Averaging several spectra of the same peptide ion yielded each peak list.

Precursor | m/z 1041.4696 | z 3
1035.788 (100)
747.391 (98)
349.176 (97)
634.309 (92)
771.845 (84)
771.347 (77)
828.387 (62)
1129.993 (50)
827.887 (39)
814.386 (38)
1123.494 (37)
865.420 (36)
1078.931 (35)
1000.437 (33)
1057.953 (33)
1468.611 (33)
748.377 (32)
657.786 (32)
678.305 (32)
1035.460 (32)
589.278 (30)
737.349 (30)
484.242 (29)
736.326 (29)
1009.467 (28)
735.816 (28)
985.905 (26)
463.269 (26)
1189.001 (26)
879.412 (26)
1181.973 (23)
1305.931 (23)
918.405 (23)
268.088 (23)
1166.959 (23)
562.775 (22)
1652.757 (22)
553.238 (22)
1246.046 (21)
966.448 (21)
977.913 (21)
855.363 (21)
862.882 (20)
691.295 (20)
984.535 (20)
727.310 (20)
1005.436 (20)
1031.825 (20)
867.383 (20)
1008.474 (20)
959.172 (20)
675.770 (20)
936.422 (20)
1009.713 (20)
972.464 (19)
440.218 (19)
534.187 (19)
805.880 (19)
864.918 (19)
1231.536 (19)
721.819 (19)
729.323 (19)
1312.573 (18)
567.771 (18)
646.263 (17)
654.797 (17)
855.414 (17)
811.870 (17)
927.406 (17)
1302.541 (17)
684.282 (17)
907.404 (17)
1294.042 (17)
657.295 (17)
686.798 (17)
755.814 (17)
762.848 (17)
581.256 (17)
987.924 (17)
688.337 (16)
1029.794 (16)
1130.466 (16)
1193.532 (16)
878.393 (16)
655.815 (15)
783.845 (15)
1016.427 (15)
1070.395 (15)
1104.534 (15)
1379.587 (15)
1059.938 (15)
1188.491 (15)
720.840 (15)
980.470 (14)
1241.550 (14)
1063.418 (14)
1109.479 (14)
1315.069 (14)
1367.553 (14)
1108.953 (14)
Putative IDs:
1) WHLSNVQTWC[Carbamidomethyl]SAALTDEDTC[Carbamidomethyl]LDGLSSR (almost certain)
Chemical formula: C131H200N38O47S2 | Calculated mass: 3121.3869 Da | Share of listed intensity explained: 52% | Cleavages seen: 16 of 26 | Order not fixed by the main ion series: W1-V6, S11-A12, D16-E17, G23-L24, S25-R27
Annotated peaks:
* 349.18 = y3
* 553.24 = y10-H2O++
* 567.77 = b9-H2O++
* 634.31 = y6
* 675.77 = y12-NH3++
* 684.28 = y12++
* 691.30 = b11-H2O++
* 727.31 = b12-NH3++
* 735.82 = b12++
* 736.33 = b12++ 13C
* 737.35 = b6
* 747.39 = y7
* 762.85 = b13-NH3++
* 771.35 = b13++
* 771.85 = b13++ 13C
* 827.89 = b14++
* 828.39 = b14++ 13C
* 865.42 = b7
* 878.39 = b15++
* 907.40 = y8
* 927.41 = b16-NH3++
* 966.45 = b8
* 985.91 = y18++
* 1000.44 = b17++
* 1008.47 = y9
* 1035.46 = prec-H2O+++
* 1035.79 = prec-NH3+++
* 1057.95 = b18++
* 1078.93 = y19++
* 1123.49 = y10
* 1188.49 = b20++
* 1189.00 = b20++ 13C
* 1193.53 = y21++
* 1294.04 = b22-NH3++
* 1302.54 = b22++
* 1312.57 = b10
* 1367.55 = y12
* 1468.61 = y13
* 1652.76 = y15

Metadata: The sample was sourced from Zea mays. The spectra were recorded with CID fragmentation.